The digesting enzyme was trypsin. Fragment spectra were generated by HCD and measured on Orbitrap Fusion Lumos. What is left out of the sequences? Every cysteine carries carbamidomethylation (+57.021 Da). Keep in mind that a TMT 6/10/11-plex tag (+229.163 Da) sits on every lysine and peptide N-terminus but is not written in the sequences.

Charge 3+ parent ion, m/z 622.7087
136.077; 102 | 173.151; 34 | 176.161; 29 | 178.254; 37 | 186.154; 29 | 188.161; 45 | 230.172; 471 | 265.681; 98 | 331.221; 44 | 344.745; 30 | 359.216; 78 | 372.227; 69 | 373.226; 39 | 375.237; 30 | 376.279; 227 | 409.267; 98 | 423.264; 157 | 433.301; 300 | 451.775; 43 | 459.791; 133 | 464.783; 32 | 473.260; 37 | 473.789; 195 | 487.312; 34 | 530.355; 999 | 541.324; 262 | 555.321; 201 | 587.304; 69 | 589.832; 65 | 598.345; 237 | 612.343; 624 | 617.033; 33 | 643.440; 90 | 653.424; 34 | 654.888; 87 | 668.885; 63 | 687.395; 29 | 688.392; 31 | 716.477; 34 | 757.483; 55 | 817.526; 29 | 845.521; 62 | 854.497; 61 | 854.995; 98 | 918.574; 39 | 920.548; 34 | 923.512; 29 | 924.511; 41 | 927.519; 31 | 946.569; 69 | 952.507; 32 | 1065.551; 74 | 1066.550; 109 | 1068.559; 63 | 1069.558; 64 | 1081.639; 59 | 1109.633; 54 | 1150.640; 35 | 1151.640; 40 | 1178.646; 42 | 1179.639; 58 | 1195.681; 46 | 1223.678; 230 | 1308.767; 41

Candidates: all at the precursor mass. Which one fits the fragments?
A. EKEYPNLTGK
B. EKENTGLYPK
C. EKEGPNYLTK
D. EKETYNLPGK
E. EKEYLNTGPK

Selected: D, EKETYNLPGK. Matching b and y ions: 7 for A, 7 for B, 7 for C, 19 for D and 10 for E.

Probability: 99%
Marked peaks: 136.077 (immonium Y), 230.172 (cleaved tag), 265.681 (y3^2), 331.221 (a1), 359.216 (b1), 376.279 (y1), 423.264 (b3^2), 433.301 (y2), 464.783 (b4-H2O^2), 473.789 (b4^2), 487.312 (internal-KE), 530.355 (y3), 555.321 (b5^2), 612.343 (b6^2), 617.033 (precursor-NH3^3), 643.440 (y4), 668.885 (b7^2), 716.477 (b2), 757.483 (y5), 817.526 (a3), 845.521 (b3), 918.574 (a4), 920.548 (y6), 946.569 (b4), 1081.639 (a5), 1109.633 (b5), 1150.640 (y8), 1151.640 (y8+i), 1195.681 (a6), 1223.678 (b6)